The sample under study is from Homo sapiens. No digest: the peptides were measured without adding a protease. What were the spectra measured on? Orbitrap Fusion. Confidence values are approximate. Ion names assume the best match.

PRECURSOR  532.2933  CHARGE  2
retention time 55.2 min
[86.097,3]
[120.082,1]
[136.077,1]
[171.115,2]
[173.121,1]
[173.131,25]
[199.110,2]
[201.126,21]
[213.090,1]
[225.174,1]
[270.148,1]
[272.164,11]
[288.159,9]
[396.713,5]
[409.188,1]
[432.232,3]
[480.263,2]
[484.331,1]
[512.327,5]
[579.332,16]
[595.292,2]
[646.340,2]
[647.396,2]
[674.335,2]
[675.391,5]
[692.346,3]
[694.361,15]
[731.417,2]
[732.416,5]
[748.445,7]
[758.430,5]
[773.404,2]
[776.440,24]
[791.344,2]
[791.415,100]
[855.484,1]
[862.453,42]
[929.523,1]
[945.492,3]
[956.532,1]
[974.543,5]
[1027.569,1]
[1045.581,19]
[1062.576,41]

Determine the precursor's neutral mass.
Computed: 1062.572 Da. Method: (m/z − 1.00728) × 2.

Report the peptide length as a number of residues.
The peptide is 9 residues long.

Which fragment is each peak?
288.16 y3 +PTA | 512.33 b4 | 675.39 b5 +Y | 776.44 b6 +T | 974.54 b8 +PT | 270.15 y3-H2O | 758.43 b6-H2O | 855.48 b7-H2O | 956.53 b8-H2O | 484.33 a4 | 647.40 a5 | 748.45 a6 | 86.10 imm. L/I | 136.08 imm. Y

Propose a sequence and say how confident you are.
RLLEYTPTA
Estimated probability: 99%

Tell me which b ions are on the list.
b4, b5, b6 and b8.

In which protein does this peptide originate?
Glycogen synthase kinase-3 beta (GSK3B, P49841), residues 319 to 327.

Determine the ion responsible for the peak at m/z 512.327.
mz=512.327; ion=b4; description=the first 4 residues (RLLE), charge 1+

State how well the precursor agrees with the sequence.
The calculated m/z comes out at 532.2928, for an error of +1.0 ppm.